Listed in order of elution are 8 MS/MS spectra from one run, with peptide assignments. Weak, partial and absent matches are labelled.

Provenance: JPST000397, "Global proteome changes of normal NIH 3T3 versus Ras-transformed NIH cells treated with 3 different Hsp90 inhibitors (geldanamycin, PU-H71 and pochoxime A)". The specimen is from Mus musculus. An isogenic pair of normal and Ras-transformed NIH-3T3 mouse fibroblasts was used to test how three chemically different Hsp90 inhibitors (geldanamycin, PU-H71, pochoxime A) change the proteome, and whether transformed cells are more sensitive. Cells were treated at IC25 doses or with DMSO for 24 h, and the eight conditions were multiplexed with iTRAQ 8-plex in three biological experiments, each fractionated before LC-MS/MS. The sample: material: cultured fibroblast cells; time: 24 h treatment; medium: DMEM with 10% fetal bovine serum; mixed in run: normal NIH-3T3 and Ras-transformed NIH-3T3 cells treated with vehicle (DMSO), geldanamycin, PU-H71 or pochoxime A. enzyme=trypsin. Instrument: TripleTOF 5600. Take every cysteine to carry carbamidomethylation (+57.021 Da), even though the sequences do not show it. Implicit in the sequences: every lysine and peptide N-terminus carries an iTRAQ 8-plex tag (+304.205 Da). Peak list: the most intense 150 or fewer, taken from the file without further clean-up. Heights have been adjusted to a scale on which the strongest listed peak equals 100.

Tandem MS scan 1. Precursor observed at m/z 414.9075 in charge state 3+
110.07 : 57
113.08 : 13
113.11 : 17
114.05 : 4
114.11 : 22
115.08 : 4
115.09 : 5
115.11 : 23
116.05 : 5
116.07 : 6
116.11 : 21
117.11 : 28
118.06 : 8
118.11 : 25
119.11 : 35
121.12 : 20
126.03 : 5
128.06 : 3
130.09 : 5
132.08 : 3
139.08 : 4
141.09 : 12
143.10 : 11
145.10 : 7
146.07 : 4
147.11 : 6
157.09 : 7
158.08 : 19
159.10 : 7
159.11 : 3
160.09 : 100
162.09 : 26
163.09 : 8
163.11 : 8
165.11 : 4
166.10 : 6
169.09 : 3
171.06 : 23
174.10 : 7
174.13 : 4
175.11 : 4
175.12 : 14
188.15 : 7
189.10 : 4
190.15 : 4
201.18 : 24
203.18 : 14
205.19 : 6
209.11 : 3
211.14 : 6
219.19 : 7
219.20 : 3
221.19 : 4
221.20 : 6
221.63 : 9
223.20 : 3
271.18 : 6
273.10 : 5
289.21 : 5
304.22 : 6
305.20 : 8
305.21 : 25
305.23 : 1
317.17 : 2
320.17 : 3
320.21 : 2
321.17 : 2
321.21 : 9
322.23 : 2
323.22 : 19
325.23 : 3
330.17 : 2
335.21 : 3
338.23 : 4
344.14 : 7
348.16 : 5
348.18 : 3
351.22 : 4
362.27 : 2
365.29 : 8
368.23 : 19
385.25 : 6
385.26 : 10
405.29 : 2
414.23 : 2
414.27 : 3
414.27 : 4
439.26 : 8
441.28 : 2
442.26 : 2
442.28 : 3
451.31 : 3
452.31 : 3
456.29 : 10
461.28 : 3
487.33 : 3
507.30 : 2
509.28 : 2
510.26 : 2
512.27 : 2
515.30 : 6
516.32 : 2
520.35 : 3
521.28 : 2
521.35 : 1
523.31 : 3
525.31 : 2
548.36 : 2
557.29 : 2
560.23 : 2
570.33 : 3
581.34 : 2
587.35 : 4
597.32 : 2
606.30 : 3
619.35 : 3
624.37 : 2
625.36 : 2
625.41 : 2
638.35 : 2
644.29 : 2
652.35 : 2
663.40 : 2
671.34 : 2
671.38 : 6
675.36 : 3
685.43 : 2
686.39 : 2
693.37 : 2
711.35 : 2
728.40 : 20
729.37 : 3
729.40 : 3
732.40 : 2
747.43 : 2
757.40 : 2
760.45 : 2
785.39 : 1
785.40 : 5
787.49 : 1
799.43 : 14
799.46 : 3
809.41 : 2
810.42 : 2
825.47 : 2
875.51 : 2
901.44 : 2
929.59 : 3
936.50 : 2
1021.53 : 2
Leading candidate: unknown

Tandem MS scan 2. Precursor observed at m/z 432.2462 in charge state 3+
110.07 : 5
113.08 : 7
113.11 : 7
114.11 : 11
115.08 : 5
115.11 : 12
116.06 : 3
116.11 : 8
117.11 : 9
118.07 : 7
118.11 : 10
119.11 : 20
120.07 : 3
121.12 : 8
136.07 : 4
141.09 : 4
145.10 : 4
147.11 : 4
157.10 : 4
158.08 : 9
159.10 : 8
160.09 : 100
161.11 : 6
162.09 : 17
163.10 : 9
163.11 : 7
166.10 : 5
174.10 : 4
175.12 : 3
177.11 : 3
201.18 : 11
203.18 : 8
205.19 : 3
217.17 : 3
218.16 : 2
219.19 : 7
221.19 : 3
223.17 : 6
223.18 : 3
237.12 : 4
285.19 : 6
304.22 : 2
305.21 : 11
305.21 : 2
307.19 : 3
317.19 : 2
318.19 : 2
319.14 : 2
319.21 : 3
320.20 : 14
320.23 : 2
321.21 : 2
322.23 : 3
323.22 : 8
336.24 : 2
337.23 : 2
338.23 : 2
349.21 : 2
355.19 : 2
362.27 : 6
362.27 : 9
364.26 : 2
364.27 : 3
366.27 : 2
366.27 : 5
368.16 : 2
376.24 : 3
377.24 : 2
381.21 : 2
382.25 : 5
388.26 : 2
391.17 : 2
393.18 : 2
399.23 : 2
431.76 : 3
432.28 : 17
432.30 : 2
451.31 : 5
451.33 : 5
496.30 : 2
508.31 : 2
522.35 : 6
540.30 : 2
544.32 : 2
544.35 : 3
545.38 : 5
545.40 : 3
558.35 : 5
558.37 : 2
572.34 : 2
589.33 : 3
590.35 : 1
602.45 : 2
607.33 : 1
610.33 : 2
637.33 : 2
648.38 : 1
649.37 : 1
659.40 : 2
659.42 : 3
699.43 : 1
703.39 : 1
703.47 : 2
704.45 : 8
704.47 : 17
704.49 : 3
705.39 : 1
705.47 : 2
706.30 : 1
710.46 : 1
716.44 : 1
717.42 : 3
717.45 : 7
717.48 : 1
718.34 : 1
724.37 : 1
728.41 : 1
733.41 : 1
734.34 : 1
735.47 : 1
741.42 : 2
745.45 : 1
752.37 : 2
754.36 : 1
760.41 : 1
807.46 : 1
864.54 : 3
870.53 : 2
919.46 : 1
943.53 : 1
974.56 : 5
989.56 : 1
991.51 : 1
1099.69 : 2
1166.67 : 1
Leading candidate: no confident match

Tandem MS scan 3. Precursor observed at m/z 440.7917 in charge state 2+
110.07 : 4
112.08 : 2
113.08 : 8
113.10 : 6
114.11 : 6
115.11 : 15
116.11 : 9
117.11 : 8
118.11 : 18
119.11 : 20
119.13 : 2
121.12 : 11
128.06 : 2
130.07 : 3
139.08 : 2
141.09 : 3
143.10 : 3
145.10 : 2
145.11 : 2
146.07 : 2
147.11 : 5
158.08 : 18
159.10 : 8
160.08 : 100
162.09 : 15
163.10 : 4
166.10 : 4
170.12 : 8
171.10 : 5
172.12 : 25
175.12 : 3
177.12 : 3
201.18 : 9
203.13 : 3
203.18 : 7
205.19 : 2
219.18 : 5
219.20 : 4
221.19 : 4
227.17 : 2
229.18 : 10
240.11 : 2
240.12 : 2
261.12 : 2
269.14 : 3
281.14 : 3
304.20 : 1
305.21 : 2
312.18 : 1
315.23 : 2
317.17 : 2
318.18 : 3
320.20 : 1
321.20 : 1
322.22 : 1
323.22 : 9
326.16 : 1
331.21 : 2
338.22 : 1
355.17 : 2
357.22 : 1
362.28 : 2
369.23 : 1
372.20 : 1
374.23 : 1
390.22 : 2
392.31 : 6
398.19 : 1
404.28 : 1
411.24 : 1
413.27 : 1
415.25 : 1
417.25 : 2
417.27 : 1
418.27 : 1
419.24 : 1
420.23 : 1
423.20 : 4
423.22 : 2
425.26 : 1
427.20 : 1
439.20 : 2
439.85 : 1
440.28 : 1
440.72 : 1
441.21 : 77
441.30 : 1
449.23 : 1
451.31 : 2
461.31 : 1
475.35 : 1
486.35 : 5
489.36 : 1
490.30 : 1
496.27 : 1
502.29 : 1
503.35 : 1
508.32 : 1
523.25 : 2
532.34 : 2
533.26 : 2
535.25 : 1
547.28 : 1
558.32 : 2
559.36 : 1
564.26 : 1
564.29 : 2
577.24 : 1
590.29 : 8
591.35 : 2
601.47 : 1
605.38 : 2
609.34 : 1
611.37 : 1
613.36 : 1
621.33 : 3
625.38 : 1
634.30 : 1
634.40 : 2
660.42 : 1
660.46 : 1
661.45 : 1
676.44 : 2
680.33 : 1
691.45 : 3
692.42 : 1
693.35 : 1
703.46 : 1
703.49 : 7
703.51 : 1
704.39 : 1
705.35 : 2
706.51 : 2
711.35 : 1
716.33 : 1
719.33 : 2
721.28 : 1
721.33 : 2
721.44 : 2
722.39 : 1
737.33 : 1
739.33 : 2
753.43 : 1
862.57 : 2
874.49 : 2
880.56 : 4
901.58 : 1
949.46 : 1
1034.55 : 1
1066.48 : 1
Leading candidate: unassigned

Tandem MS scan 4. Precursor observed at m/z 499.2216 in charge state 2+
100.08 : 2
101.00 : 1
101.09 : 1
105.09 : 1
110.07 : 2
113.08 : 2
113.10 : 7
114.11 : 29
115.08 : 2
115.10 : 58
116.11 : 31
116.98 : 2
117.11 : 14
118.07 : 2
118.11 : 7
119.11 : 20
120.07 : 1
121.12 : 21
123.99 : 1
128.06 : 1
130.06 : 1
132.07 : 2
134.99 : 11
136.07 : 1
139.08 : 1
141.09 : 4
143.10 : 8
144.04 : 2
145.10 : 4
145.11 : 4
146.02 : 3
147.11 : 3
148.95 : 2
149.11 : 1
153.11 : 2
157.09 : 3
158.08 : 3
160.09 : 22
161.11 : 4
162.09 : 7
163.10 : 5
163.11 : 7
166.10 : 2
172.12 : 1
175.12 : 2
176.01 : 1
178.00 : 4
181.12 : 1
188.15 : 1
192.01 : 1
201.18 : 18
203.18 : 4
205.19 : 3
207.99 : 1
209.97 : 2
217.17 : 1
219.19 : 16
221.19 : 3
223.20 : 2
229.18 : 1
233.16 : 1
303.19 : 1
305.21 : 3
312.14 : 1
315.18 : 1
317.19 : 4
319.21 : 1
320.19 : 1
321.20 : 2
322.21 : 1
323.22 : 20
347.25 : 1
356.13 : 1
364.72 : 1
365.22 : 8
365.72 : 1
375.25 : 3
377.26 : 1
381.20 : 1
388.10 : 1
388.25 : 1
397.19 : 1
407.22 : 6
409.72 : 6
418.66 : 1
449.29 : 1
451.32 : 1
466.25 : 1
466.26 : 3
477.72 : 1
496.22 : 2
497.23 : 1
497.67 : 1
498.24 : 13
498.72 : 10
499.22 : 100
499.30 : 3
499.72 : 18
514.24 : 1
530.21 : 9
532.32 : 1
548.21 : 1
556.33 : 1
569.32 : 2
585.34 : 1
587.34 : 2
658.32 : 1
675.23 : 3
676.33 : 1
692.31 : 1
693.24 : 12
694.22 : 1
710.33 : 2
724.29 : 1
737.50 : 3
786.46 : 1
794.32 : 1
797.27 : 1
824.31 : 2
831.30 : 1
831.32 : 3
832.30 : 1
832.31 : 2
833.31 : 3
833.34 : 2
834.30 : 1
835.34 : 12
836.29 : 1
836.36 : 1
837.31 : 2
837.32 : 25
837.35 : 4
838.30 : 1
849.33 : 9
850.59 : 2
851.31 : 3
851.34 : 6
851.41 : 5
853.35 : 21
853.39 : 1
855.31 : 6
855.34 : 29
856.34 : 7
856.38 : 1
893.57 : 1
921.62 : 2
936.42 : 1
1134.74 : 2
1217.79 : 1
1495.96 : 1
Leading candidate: not identified

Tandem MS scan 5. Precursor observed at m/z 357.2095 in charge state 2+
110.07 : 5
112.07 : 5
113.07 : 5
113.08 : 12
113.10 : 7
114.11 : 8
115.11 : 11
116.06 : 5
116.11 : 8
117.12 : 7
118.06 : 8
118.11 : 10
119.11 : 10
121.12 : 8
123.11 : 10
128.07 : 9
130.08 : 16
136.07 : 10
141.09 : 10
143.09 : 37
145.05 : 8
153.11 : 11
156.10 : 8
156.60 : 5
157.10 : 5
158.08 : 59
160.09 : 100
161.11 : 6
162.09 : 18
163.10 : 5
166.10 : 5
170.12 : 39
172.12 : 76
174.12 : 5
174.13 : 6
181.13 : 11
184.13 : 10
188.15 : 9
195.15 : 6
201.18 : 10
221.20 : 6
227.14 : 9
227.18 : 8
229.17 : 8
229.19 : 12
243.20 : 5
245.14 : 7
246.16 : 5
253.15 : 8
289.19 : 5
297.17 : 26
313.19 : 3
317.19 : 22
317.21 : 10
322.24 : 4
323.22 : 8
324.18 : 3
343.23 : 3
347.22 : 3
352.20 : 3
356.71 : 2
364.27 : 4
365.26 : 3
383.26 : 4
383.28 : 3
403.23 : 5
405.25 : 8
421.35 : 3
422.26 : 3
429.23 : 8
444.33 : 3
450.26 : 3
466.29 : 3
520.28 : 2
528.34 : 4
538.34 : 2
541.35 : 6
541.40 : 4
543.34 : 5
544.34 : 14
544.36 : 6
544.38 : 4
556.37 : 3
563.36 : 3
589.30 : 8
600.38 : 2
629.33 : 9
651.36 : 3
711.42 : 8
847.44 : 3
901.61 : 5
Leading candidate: unidentified

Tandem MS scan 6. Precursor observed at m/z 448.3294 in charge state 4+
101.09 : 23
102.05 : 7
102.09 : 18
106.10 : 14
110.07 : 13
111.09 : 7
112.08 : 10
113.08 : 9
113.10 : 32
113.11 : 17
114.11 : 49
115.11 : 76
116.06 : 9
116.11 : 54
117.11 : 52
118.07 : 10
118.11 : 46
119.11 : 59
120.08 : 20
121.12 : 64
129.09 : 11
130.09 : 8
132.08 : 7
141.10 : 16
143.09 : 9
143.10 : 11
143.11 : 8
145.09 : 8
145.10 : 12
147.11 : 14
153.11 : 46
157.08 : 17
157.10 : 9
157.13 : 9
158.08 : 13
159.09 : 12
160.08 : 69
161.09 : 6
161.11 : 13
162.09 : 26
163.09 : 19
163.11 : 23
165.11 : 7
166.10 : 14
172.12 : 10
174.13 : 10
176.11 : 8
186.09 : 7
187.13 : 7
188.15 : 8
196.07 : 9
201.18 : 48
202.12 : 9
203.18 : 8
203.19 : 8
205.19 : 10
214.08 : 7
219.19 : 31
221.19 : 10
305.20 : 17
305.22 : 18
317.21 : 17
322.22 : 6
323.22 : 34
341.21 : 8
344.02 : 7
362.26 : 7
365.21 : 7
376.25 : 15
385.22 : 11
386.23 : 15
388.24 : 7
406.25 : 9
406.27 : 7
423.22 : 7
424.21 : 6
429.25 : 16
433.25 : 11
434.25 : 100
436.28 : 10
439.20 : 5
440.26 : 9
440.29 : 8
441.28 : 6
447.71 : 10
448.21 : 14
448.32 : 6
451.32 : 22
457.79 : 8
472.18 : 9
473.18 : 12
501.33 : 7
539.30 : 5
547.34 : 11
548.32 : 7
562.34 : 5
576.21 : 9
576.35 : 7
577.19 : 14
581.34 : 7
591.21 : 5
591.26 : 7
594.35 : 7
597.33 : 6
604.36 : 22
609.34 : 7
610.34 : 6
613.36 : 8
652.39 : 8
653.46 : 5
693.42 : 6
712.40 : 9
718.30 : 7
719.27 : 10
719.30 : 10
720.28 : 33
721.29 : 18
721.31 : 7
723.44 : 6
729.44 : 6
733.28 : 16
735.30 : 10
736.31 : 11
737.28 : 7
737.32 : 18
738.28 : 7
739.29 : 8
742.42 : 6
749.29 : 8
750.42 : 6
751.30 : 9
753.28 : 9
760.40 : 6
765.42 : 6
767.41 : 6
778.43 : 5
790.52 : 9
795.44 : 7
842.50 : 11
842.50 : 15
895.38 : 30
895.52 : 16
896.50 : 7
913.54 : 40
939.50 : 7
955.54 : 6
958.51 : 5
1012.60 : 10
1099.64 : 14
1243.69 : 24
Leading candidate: unknown

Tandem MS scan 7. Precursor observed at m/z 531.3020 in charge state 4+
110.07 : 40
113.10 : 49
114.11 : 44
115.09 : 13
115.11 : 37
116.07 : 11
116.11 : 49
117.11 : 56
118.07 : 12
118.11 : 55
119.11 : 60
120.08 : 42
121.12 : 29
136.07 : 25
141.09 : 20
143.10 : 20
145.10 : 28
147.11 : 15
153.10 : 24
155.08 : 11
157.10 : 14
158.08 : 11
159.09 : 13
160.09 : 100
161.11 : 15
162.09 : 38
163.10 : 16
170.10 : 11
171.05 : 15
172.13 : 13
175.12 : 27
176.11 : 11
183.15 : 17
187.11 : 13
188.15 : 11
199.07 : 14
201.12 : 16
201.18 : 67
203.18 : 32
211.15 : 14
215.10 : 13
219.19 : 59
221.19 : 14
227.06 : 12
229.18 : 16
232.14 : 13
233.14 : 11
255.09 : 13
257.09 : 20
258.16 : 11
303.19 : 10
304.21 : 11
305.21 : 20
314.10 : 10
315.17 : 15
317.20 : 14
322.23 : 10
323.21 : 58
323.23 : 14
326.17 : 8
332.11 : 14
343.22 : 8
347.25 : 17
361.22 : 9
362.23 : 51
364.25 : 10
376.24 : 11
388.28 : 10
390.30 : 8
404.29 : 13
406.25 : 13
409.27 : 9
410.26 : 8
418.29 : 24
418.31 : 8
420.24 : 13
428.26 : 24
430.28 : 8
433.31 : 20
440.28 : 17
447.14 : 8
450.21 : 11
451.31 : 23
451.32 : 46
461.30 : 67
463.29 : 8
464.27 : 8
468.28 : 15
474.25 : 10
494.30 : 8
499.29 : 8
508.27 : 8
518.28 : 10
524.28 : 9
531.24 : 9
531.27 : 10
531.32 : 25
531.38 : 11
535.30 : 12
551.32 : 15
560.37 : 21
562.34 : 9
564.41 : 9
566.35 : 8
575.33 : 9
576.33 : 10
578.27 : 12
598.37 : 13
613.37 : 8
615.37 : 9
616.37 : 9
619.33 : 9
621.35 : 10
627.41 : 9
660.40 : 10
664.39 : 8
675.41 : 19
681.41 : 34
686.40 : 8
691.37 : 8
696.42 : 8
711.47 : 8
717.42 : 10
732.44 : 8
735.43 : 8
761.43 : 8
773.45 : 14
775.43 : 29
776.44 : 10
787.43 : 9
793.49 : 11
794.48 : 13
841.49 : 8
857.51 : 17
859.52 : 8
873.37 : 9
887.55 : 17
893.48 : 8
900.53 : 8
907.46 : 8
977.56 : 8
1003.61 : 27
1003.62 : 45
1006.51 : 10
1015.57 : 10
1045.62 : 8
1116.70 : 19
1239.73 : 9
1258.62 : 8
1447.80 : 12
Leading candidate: no reliable match

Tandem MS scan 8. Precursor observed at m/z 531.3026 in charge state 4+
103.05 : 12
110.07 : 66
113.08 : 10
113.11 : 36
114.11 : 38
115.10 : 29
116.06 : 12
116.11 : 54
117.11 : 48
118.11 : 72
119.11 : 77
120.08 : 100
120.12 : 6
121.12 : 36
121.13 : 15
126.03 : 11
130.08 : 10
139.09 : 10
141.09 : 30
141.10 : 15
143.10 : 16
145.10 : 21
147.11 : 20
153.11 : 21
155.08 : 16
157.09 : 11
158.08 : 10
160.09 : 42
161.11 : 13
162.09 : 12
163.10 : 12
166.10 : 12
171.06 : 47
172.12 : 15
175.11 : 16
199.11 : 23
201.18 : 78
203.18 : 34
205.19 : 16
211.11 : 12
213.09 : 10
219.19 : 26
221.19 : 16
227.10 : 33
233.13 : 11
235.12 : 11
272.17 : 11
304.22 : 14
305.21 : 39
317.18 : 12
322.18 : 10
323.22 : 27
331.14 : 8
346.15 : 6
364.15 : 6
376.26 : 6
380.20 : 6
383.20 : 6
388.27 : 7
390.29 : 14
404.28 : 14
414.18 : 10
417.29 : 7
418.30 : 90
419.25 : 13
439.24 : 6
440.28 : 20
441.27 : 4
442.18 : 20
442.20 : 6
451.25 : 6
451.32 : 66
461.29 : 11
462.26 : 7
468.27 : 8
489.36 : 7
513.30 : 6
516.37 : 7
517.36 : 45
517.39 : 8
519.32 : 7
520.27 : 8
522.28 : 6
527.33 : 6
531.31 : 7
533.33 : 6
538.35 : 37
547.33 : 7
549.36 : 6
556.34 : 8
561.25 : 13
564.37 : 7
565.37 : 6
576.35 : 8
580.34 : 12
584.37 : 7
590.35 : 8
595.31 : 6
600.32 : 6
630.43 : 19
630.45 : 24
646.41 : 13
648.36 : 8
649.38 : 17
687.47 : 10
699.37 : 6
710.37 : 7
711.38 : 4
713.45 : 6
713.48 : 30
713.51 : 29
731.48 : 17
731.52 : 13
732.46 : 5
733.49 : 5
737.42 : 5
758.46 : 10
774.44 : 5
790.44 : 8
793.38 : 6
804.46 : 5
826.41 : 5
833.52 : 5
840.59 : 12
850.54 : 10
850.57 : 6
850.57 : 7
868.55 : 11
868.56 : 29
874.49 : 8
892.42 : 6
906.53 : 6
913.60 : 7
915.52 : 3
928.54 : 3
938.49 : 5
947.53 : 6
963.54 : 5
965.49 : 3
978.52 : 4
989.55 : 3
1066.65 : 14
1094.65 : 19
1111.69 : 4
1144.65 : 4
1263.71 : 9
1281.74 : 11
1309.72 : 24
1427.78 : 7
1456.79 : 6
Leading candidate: no confident match